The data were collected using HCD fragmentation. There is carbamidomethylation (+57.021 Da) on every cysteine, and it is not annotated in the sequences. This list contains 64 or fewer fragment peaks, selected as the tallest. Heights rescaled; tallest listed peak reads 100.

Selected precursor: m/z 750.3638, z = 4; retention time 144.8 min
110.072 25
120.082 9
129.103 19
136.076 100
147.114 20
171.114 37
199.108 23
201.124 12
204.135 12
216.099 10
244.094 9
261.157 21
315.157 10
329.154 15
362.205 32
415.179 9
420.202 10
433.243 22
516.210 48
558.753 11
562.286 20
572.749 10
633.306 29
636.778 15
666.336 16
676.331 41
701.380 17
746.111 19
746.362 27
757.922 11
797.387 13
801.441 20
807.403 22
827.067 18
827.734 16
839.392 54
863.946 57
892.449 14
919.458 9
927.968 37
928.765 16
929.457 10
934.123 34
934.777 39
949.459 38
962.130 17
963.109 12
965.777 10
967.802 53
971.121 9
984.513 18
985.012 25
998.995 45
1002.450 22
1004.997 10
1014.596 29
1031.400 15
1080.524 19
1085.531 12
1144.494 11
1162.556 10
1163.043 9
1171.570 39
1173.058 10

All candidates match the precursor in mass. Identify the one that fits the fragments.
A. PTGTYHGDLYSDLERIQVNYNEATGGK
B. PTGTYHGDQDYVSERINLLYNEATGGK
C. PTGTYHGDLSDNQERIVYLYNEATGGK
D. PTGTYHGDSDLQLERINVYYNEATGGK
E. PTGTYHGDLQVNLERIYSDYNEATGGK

Candidate D, PTGTYHGDSDLQLERINVYYNEATGGK. b and y ions with a match: 18 for A, 18 for B, 21 for C, 32 for D and 18 for E.

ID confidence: 99%
Fragment matches: 136.076 is Imm-Y, 863.946 is y15^2+, 839.392 is y8, 967.802 is y26^3+, 516.210 is b10^2+, 998.995 is b18^2+, 676.331 is y7, 1171.570 is y21^2+, 949.459 is b17^2+, 171.114 is a2, 927.968 is y16^2+, 934.123 is y25^3+, 362.205 is y4, 633.306 is b17^3+, 746.362 is prec-NH3^4+ M+1, 985.012 is y17^2+ M+1, 110.072 is Imm-H, 199.108 is b2, 807.403 is y14^2+, 433.243 is y5, 1002.450 is y9, 261.157 is y3, 562.286 is y6, 147.114 is y1, 746.111 is prec-NH3^4+, 1080.524 is b19^2+, 129.103 is y1-H2O, 827.067 is y22^3+, 984.513 is y17^2+, 666.336 is b18^3+, 1031.400 is b10, 636.778 is b12^2+, 329.154 is b6^2+, 892.449 is b16^2+, 204.135 is y2, 1144.494 is b11, 1162.556 is y21-H2O^2+, 420.202 is y8^2+, 572.749 is b11^2+, 216.099 is internal TGG, 1163.043 is y21-NH3^2+, 415.179 is b8^2+, 919.458 is y16-NH3^2+, 244.094 is internal NE